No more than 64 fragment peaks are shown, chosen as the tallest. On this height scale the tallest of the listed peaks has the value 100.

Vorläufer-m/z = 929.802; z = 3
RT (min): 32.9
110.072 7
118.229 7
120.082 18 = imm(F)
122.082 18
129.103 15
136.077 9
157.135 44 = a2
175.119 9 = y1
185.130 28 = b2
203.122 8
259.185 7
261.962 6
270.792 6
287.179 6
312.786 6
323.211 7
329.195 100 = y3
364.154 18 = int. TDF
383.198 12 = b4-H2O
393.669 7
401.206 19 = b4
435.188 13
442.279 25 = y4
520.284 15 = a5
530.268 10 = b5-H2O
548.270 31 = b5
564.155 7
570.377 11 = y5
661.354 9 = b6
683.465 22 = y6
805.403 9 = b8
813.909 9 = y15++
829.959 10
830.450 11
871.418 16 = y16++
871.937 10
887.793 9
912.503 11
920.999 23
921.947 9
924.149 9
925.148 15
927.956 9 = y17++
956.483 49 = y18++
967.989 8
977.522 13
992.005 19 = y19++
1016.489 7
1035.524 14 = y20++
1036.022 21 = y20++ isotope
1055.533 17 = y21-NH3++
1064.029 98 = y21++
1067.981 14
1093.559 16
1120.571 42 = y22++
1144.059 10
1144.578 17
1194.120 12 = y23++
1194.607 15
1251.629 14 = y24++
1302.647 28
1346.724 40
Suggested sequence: AITDFLGSAGIDQDETNSGPDLKIPGR
ID confidence: 99%
Other candidates: -
Formula: C119H191N33O44
Bond coverage: 16 of 26
From protein: Anthranilate synthase (DEACI_2586, A0A8S0XC57)
Protein positions: 214-240
Species: Acididesulfobacillus acetoxydans
Neutral mass: 2786.384 Da

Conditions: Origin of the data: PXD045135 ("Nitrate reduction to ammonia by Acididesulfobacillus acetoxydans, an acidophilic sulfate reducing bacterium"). The biological material was derived from Acididesulfobacillus acetoxydans. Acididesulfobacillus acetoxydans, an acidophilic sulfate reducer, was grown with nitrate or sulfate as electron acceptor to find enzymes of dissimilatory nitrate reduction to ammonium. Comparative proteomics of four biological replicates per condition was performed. The sample: strain: DSM 29876; material: cells; medium: anoxic basal medium with glycerol and yeast extract; time: mid-exponential phase; treatment: nitrate as electron acceptor (20 mM nitrate). The enzyme used for digestion was trypsin. Instrument: Orbitrap Exploris 480 (fragmentation by HCD).